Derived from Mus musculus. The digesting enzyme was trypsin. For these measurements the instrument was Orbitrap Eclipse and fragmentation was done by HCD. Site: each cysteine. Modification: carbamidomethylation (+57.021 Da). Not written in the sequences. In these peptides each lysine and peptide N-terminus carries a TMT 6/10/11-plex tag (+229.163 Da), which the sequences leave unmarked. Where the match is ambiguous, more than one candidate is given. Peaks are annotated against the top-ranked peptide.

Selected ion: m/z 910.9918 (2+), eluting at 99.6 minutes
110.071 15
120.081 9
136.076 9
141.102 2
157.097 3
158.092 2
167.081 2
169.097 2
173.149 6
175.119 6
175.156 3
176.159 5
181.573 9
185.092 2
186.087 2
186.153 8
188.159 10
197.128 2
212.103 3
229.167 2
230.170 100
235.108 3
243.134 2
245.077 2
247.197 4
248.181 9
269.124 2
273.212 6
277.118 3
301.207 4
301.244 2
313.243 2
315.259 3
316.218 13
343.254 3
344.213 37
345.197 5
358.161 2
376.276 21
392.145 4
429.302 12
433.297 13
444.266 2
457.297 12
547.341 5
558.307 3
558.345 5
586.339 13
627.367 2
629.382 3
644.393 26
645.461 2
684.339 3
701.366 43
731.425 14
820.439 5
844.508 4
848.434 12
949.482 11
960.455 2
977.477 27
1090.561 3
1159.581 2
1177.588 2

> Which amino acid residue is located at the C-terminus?
Lysine, i.e. K.

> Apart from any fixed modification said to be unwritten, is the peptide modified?
None.

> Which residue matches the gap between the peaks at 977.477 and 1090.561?
Taking the difference yields 113.084, in agreement with leucine or isoleucine (L/I), residue mass 113.084.

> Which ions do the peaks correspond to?
mz,ion
120.08,immonium F
157.10,internal-SP-CO
167.08,internal-SP-H2O
185.09,internal-SP
212.10,internal-PN
230.17,tag ion
243.13,internal-LE
245.08,internal-ED
269.12,internal-PNG
277.12,internal-FE
316.22,a1
344.21,b1
358.16,internal-LED
376.28,y1
392.15,internal-EDF
429.30,a2
433.30,y2
457.30,b2
547.34,y3
558.35,a3
586.34,b3
627.37,y4-NH3
644.39,y4
684.34,b4-NH3
701.37,b4
731.43,y5
820.44,a5
844.51,y6
848.43,b5
949.48,a6
960.46,b6-NH3
977.48,b6
1090.56,b7
1159.58,b8-H2O
1177.59,b8

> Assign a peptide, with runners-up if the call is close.
NLEDFEISPNGK
Posterior probability: 0.99
Competing matches: none

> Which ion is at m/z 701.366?
At m/z 701.366 the ion is b4, which denotes the first 4 residues (NLED), charge 1+.

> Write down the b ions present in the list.
b1, b2, b3, b4, b5, b6, b7 and b8.

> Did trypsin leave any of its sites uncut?
No missed sites.

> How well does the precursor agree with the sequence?
Theoretical m/z = 910.9934, thus error = -1.7 ppm.